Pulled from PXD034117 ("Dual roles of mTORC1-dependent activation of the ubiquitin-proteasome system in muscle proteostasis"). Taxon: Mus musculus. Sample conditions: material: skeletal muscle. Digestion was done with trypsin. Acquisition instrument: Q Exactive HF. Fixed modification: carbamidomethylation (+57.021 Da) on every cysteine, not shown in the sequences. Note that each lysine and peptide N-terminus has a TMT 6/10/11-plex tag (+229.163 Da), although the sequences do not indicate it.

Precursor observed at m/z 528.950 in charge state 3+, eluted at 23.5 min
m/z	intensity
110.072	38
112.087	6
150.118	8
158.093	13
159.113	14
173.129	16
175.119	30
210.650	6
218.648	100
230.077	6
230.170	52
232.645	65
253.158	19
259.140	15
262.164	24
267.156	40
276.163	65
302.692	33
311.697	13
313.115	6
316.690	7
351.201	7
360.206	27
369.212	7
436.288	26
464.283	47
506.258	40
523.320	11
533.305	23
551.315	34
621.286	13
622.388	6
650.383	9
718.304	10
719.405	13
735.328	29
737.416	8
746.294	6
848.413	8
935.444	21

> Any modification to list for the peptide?
No, there is none to report.

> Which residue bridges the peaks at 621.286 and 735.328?
The residue matching the gap of 114.042 is asparagine (N), residue mass 114.043.

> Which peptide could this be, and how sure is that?
PHSVSLNDTETR
Match confidence: 0.90
Other contenders: nothing close

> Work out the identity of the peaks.
110.072 -> imm(H) | 112.087 -> imm(R-NH3) | 158.093 -> y1-NH3 | 175.119 -> y1 | 230.077 -> internal ND | 230.170 -> whole tag | 232.645 -> b2++ | 259.140 -> y2-NH3 | 267.156 -> b3-H2O++ | 316.690 -> b4-H2O++ | 360.206 -> b5-H2O++ | 369.212 -> b5++ | 436.288 -> a2 | 464.283 -> b2 | 506.258 -> y4 | 523.320 -> a3 | 533.305 -> b3-H2O | 551.315 -> b3 | 621.286 -> y5 | 622.388 -> a4 | 650.383 -> b4 | 718.304 -> y6-NH3 | 719.405 -> b5-H2O | 735.328 -> y6 | 737.416 -> b5 | 848.413 -> y7 | 935.444 -> y8

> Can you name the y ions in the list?
y1, y4, y5, y6, y7 and y8.